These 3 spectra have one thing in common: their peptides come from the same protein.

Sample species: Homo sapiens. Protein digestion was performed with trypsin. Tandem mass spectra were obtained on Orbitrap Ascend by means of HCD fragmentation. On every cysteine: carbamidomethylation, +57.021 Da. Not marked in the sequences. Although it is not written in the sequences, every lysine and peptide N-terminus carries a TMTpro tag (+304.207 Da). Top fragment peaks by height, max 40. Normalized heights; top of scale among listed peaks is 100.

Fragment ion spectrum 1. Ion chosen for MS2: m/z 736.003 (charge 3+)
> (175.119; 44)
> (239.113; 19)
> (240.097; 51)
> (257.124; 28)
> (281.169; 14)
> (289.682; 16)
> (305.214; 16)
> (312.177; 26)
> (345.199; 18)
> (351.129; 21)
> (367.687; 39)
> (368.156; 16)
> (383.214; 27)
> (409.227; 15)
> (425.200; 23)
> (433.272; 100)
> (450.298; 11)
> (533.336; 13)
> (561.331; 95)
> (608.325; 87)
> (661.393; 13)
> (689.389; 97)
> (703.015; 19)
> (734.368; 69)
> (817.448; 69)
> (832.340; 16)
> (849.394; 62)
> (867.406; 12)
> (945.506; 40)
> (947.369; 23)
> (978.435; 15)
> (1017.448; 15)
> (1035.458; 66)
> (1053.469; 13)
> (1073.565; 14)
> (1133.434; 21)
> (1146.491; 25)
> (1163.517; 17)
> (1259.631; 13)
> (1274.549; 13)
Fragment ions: 433.27: b1, 689.39: b3, 561.33: b2, 608.33: y5, 817.45: b4, 734.37: y7-H3PO4, 1035.46: y10-H3PO4, 849.39: y8-H3PO4, 175.12: y1, 945.51: b5, 367.69: y7-H3PO4^2+, 257.12: int. QQ, 383.21: y3, 312.18: y2, 425.20: y8-H3PO4^2+, 947.37: y8, 1133.43: y10, 1163.52: y11-H3PO4, 305.21: tag ion, 832.34: y7, 978.44: y9-H3PO4, 1073.57: b6, 661.39: a3, 533.34: a2, 1259.63: b8
First choice: QQQQQQGEDGS[Phospho]PQAHR (99%)

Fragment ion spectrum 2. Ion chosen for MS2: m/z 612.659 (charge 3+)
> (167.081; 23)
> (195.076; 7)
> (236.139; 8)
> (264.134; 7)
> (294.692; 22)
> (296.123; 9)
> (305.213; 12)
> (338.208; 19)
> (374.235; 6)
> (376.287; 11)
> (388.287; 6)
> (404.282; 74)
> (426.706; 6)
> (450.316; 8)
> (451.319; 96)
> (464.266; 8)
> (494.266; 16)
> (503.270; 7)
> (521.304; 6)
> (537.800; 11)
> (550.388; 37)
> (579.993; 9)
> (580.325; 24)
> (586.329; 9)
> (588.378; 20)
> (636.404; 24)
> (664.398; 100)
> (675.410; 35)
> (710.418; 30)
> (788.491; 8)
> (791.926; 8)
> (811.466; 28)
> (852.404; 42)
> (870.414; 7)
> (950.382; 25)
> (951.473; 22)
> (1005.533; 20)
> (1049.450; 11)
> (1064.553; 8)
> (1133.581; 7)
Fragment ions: 664.40: b3, 451.32: y1, 404.28: b1, 550.39: y2, 710.42: y3, 811.47: y4, 636.40: a3, 305.21: tag ion, 376.29: a1, 537.80: y7-H3PO4^2+
First choice: VPYPS[Phospho]PTCVK (99%)

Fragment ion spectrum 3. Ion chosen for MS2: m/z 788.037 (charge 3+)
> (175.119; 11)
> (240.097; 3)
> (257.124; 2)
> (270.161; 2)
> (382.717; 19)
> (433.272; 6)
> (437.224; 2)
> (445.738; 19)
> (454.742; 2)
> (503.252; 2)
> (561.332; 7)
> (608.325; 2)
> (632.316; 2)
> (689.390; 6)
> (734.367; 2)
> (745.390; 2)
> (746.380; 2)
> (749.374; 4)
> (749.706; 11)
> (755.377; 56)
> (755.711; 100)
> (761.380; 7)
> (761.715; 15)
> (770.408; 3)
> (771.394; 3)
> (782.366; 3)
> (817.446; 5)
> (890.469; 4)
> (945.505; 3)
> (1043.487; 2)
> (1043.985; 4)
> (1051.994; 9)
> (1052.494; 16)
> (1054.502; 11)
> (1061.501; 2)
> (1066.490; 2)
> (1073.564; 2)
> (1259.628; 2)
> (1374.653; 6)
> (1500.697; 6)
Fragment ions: 755.71: parent-H3PO4^3+ isotope, 755.38: parent-H3PO4^3+, 382.72: y6^2+, 445.74: y8-H3PO4^2+, 175.12: y1, 561.33: b2, 1374.65: b9, 689.39: b3, 1500.70: b11-H3PO4, 433.27: b1, 817.45: b4, 890.47: y8-H3PO4, 782.37: parent-NH3^3+, 945.51: b5, 1073.56: b6, 257.12: int. QQ, 270.16: y4^2+, 1259.63: b8, 503.25: y9-H3PO4^2+
First choice: QQQQQQGEDGS[Phospho]PQAHRR (99%)

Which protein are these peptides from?
Androgen receptor (AR, P10275).

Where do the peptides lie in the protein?
QQQQQQGEDGSPQAHR (86-101), QQQQQQGEDGSPQAHRR (86-102), VPYPSPTCVK (512-521).

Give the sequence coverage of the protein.
27 of 920 residues; coverage 3%.